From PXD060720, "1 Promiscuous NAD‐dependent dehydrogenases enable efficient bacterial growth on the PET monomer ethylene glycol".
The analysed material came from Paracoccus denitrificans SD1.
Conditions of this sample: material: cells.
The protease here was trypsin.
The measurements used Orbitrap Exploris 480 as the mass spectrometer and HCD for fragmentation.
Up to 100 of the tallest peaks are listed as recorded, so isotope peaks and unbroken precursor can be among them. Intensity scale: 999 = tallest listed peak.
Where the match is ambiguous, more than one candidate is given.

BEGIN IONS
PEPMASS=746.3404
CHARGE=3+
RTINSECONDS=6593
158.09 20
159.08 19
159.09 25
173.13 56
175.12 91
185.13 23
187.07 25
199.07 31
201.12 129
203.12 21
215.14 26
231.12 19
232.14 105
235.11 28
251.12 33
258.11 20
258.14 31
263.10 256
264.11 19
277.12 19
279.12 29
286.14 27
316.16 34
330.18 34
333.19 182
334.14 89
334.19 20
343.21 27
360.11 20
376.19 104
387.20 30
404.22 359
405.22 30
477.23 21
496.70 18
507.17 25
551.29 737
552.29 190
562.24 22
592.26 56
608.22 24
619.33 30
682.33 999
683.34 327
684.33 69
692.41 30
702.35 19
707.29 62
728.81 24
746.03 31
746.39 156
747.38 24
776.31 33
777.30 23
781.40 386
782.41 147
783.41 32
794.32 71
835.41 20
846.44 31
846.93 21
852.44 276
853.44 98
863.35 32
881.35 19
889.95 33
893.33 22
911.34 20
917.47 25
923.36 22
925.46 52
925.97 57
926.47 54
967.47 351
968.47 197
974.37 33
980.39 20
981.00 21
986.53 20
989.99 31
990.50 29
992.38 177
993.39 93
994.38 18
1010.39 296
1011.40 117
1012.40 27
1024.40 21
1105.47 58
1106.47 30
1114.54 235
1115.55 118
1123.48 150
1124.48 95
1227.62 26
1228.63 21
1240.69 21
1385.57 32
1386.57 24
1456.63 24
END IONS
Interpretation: VTFEDDSSEIFDAVMFATGR (confident, 99%)
Molecular formula: C98H145N23O35S | Calculated monoisotopic mass: 2235.9994 Da | Share of listed intensity explained: 86% | Backbone bonds with an ion: 17 of 19 | Source protein: NADPH-glutathione reductase (Pden_3669, A1B892) | Residues: 245-264 | Taxon: Paracoccus denitrificans | Stretches of unproven order: V1-T2, F3-E4
Matched peaks: {"158.09": "y1-17", "159.08": "int TG", "173.13": "a2", "175.12": "y1", "187.07": "int DA", "201.12": "b2", "203.12": "int VM-28", "231.12": "int VM", "232.14": "y2", "235.11": "int FD-28", "251.12": "int MF-28", "263.10": "int FD", "264.11": "int FD 13C", "277.12": "int FE", "279.12": "int MF", "286.14": "int DAV", "316.16": "y3-17", "330.18": "b3-18", "333.19": "y3", "334.14": "int FDA", "334.19": "y3 13C", "360.11": "int EDD", "376.19": "int IFD", "387.20": "y4-17", "404.22": "y4", "477.23": "b4", "507.17": "int FEDD", "551.29": "y5", "552.29": "y5 13C", "592.26": "b5", "682.33": "y6", "683.34": "y6 13C", "707.29": "b6", "776.31": "b7-18", "777.30": "b7-18 13C", "781.40": "y7", "782.41": "y7 13C", "783.41": "y7 13C2", "794.32": "b7", "835.41": "y8-17", "852.44": "y8", "853.44": "y8 13C", "863.35": "b8-18", "881.35": "b8", "967.47": "y9", "968.47": "y9 13C", "992.38": "b9-18", "993.39": "b9-18 13C", "1010.39": "b9", "1011.40": "b9 13C", "1012.40": "b9 13C2", "1105.47": "b10-18", "1106.47": "b10-18 13C", "1114.54": "y10", "1115.55": "y10 13C", "1123.48": "b10", "1124.48": "b10 13C", "1227.62": "y11", "1228.63": "y11 13C", "1385.57": "b12", "1386.57": "b12 13C"}